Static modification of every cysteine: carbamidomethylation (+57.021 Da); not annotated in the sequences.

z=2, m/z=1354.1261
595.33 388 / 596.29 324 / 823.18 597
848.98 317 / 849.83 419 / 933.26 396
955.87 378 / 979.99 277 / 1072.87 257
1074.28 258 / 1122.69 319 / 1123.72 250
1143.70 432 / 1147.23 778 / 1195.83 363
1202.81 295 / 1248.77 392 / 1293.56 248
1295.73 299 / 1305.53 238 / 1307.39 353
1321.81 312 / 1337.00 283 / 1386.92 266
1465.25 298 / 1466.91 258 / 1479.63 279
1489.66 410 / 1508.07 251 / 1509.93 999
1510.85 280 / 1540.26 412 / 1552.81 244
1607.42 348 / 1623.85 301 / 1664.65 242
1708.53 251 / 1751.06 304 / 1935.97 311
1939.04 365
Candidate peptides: {"SAQQPWASNNNPGCTHTQVTVQPGK": "high"}
Modified residues: only the fixed ones
Chemical formula: C113H175N37O39S
Calculated monoisotopic mass: 2706.2569 Da
Precursor error: -7.1 ppm
Matched intensity: 24%
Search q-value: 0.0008
From protein: Laccase (CHLRE_01g031500v5, A0A2K3E6T3)
Location: 285-309
Measured neutral mass: 2706.238 Da
Order not fixed by the main ion series: S1-Q4, P5-A7, S8-N10, G13-C14, T15-K25
Peak assignments: y21²⁺ at 1147.23 | y11 at 1195.83 | b12 at 1295.73 | y14 at 1509.93 | y14+i at 1510.85 | y15 at 1623.85 | y18 at 1939.04

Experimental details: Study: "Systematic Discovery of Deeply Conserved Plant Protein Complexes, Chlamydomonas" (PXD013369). Biological source: Chlamydomonas reinhardtii. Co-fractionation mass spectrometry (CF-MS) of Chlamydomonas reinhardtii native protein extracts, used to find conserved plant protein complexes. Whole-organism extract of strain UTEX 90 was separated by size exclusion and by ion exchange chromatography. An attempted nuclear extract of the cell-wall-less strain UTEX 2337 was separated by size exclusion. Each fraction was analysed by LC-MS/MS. The peptides come from proteins digested with trypsin. The fragment scans are low resolution (about ±0.5 m/z).